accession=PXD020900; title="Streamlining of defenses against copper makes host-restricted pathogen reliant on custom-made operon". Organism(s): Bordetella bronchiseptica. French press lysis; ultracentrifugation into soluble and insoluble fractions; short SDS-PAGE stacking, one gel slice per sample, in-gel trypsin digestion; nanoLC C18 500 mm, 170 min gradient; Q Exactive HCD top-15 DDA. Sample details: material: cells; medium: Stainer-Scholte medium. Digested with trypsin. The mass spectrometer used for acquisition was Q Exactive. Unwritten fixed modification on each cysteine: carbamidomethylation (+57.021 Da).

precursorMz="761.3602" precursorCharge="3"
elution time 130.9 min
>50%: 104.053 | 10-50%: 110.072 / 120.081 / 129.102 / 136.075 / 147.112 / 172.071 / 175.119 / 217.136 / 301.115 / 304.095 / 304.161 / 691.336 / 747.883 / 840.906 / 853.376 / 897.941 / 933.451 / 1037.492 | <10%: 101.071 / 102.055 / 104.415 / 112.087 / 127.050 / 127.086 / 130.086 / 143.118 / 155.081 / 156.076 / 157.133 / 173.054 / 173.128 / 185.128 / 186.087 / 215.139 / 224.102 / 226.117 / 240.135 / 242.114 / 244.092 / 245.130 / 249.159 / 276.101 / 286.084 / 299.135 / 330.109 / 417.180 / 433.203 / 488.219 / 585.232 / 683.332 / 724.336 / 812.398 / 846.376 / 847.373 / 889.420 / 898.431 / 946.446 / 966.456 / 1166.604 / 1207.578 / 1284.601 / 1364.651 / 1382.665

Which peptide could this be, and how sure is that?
{"GDMLANGELPPEAATPREEER": "99%"}

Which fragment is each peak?
imm. E: 102.055
imm. M: 104.053
imm. R-NH3: 112.087
LA-CO internal: 157.133
NG internal: 172.071
b2+: 173.054
y1+: 175.119
LA internal: 185.128
AN internal: 186.087
ML-CO internal: 217.136
ML internal: 245.130
a3+: 276.101
b3-H2O+: 286.084
NGE internal: 301.115
b3+: 304.095
y2+: 304.161
b4+: 417.180
y3+: 433.203
b5+: 488.219
b6-NH3+: 585.232
y12++: 691.336
y13++: 747.883
y14++: 812.398
y15++: 840.906
y16-NH3++: 889.420
y16++: 897.941
y7-H2O+: 898.431
y17++: 933.451
y11+: 1284.601
y12-NH3+: 1364.651

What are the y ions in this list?
y1, y2, y3, y11, y12, y13, y14, y15, y16 and y17.

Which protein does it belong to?
Small ribosomal subunit protein uS3 (rpsC, Q7WRB9), residues 205 to 225.

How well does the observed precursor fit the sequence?
We calculate m/z 761.3621, so the error is -2.5 ppm.

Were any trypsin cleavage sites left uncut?
Yes, 1: after R17.